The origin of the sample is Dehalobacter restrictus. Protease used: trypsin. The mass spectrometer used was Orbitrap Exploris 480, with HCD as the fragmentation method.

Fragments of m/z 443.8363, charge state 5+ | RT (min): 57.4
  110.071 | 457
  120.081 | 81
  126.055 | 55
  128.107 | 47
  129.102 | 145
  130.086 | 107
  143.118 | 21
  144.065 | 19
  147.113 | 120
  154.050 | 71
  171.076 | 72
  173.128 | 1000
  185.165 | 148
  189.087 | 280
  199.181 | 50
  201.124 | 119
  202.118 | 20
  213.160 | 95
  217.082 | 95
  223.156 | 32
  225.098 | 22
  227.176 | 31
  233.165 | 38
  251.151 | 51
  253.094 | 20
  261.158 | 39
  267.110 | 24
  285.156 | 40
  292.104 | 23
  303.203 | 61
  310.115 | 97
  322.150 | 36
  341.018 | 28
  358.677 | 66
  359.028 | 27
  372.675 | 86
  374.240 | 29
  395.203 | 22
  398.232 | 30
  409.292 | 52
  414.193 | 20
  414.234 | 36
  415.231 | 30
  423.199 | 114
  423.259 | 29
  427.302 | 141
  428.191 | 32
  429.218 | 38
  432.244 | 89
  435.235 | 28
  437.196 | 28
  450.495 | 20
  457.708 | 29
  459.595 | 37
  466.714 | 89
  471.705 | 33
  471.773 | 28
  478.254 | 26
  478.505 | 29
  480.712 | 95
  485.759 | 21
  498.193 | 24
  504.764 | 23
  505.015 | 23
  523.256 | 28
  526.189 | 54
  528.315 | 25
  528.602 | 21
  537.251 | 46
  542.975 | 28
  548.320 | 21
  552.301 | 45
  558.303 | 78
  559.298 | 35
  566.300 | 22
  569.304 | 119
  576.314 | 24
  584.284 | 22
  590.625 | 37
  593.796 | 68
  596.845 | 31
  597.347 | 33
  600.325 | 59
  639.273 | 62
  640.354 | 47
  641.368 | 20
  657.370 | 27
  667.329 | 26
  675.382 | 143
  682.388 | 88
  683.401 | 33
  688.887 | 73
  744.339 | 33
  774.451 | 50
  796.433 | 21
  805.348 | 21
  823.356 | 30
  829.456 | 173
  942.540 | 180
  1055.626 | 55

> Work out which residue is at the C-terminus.
It is lysine (K).

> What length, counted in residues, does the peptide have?
Peptide length = 20 residues.

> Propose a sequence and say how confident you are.
SLSEGDHLPSHILFLHEGVK [very strong]

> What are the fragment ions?
immonium H	110.071
immonium F	120.081
y1-H2O	129.102
y1-NH3	130.086
y1	147.113
a2	173.128
internal SE-CO	189.087
internal IL-CO	199.181
b2	201.124
internal SE	217.082
internal HL-CO	223.156
internal SH	225.098
internal IL	227.176
internal LF-CO	233.165
internal HL	251.151
internal DH	253.094
internal LF	261.158
internal HE	267.110
y5++	285.156
y3	303.203
internal GDH	310.115
internal PSH	322.150
y10+++	398.232
y4-H2O	414.234
y7++	415.231
internal GDHL	423.199
y4	432.244
internal HLPS	435.235
y12+++	459.595
y8++	471.773
y9++	528.315
y14+++	542.975
internal PSHIL	548.320
y5	569.304
y10++	596.845
y10++ M+1	597.347
y16+++	600.325
y6	682.388
y12++	688.887
y7	829.456
y8	942.540
y9	1055.626

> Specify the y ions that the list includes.
y1, y3, y4, y5, y6, y7, y8, y9, y10, y12, y14 and y16.

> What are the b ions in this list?
b2.

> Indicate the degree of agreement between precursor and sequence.
From the calculated m/z, 443.8359, an error of +0.8 ppm follows.

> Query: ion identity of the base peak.
The peak at m/z 173.128 is the ion a2, which here means the first 2 residues (SL), charge 1+, minus CO.